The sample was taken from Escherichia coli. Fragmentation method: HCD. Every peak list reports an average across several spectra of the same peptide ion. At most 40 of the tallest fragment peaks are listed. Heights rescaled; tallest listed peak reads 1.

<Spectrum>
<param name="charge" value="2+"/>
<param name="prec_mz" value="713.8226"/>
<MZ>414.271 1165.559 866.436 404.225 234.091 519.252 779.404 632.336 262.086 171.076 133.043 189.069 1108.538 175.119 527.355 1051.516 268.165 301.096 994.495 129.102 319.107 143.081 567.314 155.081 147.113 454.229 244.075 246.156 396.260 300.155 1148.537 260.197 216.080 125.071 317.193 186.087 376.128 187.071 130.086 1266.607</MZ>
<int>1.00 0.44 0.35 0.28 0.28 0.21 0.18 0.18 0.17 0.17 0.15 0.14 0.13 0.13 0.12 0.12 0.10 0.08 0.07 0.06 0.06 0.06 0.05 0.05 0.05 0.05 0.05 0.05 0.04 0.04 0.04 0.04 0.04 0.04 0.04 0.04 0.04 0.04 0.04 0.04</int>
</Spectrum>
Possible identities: {"C[Carbamidomethyl]TGGGQSFIDSAAR": "99%"}
PTMs: carbamidomethylation on C1
Theoretical neutral mass: 1425.6307 Da
Protein: GTP cyclohydrolase 1 type 2 homolog (ybgI, P0AFP6)
Organism: Escherichia coli
Order not shown by the fragments: none
Identified fragments:
133.043 → a1
143.081 → int(AA)
175.119 → y1
186.087 → int(GQ)
234.091 → a2
244.075 → b2-H2O
246.156 → y2
262.086 → b2
301.096 → b3-H2O
317.193 → y3
319.107 → b3
376.128 → b4
404.225 → y4
519.252 → y5
632.336 → y6
779.404 → y7
866.436 → y8
994.495 → y9
1051.516 → y10
1108.538 → y11
1148.537 → y12-NH3
1165.559 → y12
1266.607 → y13